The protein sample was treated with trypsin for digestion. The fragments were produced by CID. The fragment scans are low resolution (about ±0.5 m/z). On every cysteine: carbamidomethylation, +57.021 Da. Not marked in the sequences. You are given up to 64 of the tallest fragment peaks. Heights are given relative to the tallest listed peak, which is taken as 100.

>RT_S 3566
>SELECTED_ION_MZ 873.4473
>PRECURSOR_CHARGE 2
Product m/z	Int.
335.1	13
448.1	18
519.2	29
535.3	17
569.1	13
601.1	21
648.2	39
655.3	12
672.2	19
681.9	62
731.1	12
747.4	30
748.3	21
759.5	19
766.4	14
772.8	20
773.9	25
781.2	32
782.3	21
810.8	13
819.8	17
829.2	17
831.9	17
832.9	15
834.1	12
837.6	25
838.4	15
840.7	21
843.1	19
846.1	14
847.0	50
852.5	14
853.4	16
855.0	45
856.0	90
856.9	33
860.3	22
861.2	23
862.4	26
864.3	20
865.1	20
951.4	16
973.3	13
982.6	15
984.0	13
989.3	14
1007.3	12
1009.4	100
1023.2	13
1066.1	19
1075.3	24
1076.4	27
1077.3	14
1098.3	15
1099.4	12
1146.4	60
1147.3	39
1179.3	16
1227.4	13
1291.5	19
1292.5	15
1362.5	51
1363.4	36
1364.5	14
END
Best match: AIAQANTSEIVEALCR
Confidence: near certain
Could also be: none close
Monoisotopic mass: 1744.8778 Da; Cleavages seen: 12 of 15; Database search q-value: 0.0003; Precursor neutral mass: 1744.880 Da
Annotation: 335.1 [y2]; 448.1 [y3]; 519.2 [y4]; 569.1 [b6]; 648.2 [y5]; 681.9 [y12²⁺]; 747.4 [y6]; 781.2 [y14²⁺]; 860.3 [y7]; 864.3 [precursor-H2O²⁺]; 989.3 [y8]; 1076.4 [y9]; 1077.3 [y9 iso1]; 1098.3 [b11]; 1099.4 [b11 iso1]; 1227.4 [b12]; 1291.5 [y11]; 1292.5 [y11 iso1]; 1362.5 [y12]; 1363.4 [y12 iso1]